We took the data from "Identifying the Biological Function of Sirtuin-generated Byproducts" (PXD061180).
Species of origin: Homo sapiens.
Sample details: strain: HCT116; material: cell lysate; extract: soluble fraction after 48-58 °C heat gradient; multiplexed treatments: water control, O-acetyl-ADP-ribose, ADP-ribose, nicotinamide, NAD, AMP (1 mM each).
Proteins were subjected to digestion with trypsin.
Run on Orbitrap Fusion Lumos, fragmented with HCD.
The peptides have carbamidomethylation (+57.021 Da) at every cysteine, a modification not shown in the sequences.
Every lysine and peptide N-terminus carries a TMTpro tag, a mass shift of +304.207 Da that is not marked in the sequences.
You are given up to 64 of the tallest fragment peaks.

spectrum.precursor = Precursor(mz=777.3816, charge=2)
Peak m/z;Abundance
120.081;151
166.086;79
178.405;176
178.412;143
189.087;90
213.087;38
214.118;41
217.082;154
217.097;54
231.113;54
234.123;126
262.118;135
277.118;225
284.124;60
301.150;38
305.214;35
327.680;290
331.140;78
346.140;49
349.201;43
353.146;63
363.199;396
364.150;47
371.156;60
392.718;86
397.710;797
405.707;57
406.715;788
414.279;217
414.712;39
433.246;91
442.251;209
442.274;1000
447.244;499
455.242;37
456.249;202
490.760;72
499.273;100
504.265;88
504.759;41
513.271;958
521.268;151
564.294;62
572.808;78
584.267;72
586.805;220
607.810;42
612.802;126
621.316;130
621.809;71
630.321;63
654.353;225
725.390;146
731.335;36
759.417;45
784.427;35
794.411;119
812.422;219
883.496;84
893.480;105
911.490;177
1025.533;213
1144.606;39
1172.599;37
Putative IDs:
1. HPDASVNFSEF (99%)
Modifications: only the fixed ones; Molecular formula: C64[13C]7H101N15[15N]2O22; Calculated monoisotopic mass: 1552.7483 Da; Precursor error: +0.2 ppm; Matched intensity: 75%; Bonds covered: 9 of 10; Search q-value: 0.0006; Protein match: High mobility group protein B1 (HMGB1, P09429); Protein's organism: Homo sapiens
Labelled peaks:
F immonium: 120.081
y1: 166.086
int. SE-28: 189.087
int. PD: 213.087
int. VN: 214.118
int. SE: 217.082
int. NF-28: 234.123
int. NF: 262.118
y2-18: 277.118
int. PDA: 284.124
int. SVN: 301.150
tag ion: 305.214
y3-18: 364.150
int. PDAS: 371.156
b5-18^2: 397.710
b5^2: 406.715
a1: 414.279
b1: 442.274
b6-18^2: 447.244
b6^2: 456.249
b7-18^2: 504.265
b7-17^2: 504.759
b7^2: 513.271
int. PDASVN: 584.267
b8^2: 586.805
b9-18^2: 621.316
b9-17^2: 621.809
b9^2: 630.321
b3: 654.353
b4: 725.390
a5: 784.427
b5-18: 794.411
b5: 812.422
a6: 883.496
b6-18: 893.480
b6: 911.490
b7: 1025.533
a8: 1144.606
b8: 1172.599